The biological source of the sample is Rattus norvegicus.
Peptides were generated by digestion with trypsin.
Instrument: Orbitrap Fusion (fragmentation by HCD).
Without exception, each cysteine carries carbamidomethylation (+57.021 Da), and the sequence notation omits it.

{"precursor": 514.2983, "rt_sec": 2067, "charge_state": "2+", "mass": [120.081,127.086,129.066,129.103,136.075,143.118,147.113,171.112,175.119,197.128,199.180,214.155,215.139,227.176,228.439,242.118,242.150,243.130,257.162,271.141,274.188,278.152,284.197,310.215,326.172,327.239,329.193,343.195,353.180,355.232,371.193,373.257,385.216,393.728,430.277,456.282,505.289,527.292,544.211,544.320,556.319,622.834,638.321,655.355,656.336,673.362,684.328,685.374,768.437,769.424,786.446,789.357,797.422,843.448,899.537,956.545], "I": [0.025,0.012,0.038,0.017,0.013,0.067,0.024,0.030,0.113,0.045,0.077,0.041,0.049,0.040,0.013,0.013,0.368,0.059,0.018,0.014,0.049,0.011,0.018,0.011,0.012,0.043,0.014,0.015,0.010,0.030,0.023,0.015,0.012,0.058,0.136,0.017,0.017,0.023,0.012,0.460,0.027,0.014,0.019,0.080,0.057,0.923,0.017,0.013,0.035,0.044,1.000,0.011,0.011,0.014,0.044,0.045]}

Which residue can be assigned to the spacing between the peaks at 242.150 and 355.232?
The gap comes to 113.082. The residue that fits is leucine or isoleucine (L/I), residue mass 113.084.

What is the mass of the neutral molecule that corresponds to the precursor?
Result 1026.582 Da; calc: (m/z − 1.00728) × 2.

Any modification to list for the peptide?
No modification to report.

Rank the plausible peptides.
AGILENGVVR
Match confidence: confident, 99%

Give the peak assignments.
786.446 → y7
673.362 → y6
544.320 → y5
242.150 → b3
430.277 → y4
175.119 → y1
655.355 → y6-H2O
199.180 → internal IL-CO
143.118 → internal GI-CO
393.728 → y7++
656.336 → y6-NH3
274.188 → y2
956.545 → y9
769.424 → y7-NH3
899.537 → y8
327.239 → a4
214.155 → a3
227.176 → internal IL
129.066 → b2
768.437 → y7-H2O
171.112 → internal GI
355.232 → b4
527.292 → y5-NH3
284.197 → internal GIL
257.162 → y2-NH3
505.289 → prec-H2O++
373.257 → y3
271.141 → internal NGV
385.216 → y7-NH3++

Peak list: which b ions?
b2, b3 and b4.